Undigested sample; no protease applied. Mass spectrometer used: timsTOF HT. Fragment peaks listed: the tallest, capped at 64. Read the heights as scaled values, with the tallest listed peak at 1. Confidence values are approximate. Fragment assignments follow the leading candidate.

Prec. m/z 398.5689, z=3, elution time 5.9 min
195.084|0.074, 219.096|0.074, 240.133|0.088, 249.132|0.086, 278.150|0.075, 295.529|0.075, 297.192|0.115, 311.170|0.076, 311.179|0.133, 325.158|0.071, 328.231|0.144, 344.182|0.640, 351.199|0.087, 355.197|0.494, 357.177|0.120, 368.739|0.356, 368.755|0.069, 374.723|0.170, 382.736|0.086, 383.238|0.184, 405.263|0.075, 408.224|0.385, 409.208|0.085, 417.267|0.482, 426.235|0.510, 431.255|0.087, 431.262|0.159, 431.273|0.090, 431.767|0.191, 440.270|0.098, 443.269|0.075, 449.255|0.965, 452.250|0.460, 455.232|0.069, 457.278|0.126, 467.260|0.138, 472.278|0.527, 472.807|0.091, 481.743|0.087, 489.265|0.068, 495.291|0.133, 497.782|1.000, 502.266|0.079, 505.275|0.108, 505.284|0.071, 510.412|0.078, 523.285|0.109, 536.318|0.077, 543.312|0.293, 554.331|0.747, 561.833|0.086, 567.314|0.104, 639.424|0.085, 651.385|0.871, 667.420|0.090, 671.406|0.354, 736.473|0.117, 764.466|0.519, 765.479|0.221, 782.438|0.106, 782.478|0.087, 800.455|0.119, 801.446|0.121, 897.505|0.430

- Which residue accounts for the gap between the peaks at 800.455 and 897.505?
  The residue mass of proline (P) is 97.053, which matches the gap of 97.050.

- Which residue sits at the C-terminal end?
  D = aspartate.

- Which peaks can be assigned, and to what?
  297.192 b3, 344.182 y3, 355.197 internal PEK, 426.235 internal PEKA, 449.255 y8++, 452.250 internal KPPE, 457.278 internal EKAK, 472.278 y4, 489.265 y9-NH3++, 495.291 a5, 497.782 y9++, 505.275 b5-H2O, 523.285 b5, 543.312 y5, 554.331 internal PEKAK, 561.833 y10++, 651.385 b6, 671.406 y6, 782.438 y7-H2O, 800.455 y7, 897.505 y8

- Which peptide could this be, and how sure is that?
  AKPPEKAKPLD
Confidence: confident, 99%
Other possibilities: -

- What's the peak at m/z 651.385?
  The annotation at m/z 651.385 is b6, which stands for the first 6 residues (AKPPEK), charge 1+.